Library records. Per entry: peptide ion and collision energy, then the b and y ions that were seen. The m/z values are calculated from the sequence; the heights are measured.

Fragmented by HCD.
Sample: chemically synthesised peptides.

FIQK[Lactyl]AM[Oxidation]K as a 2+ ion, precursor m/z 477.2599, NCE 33
147.113 46 y1
261.160 59 b2
294.148 52 y2
347.184 25 y5(2+)
365.185 67 y3
565.301 98 y4
693.360 100 y5
806.444 50 y6

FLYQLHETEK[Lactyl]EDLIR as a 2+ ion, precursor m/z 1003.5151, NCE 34
175.119 57 y1
261.160 85 b2
288.203 9 y2
401.287 53 y3
424.223 18 b3
516.314 17 y4
552.282 11 b4
645.357 9 y5
671.336 19 y10(2+)
845.473 18 y6
873.439 12 y13(2+)
931.467 9 b7
974.515 10 y7
1075.563 76 y8
1204.606 79 y9
1341.664 100 y10
1454.749 41 y11

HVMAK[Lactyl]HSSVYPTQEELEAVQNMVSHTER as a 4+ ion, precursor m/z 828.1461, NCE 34
175.119 35 y1
237.135 64 b2
271.638 4 y4(2+)
304.162 23 y2
368.175 5 b3
388.697 38 b6(2+)
405.209 19 y3
432.213 35 b7(2+)
439.212 6 b4
475.729 51 b8(2+)
525.263 45 b9(2+)
542.268 27 y4
551.259 8 y9(2+)
556.600 7 b14(3+)
600.793 5 y10(2+)
606.795 41 b10(2+)
629.300 81 y5
636.312 10 y11(2+)
637.309 5 b16(3+)
639.328 30 b5
655.322 5 b11(2+)
680.323 8 b17(3+)
700.833 6 y12(2+)
705.845 17 b12(2+)
728.369 46 y6
757.375 7 y13(2+)
769.875 12 b13(2+)
776.387 19 b6
834.396 20 b14(2+)
859.409 30 y7
863.419 9 b7
886.418 6 y15(2+)
898.917 49 b15(2+)
950.447 19 y16(2+)
950.451 19 b8
955.459 14 b16(2+)
973.452 79 y8
1000.971 6 y17(2+)
1019.981 13 b17(2+)
1049.497 61 y18(2+)
1049.520 61 b9
1055.499 12 b18(2+)
1101.511 100 y9
1131.029 13 y19(2+)
1200.579 44 y10
1212.583 73 b10
1271.616 51 y11
1400.659 32 y12
1513.743 15 y13
1642.785 15 y14
1771.828 6 y15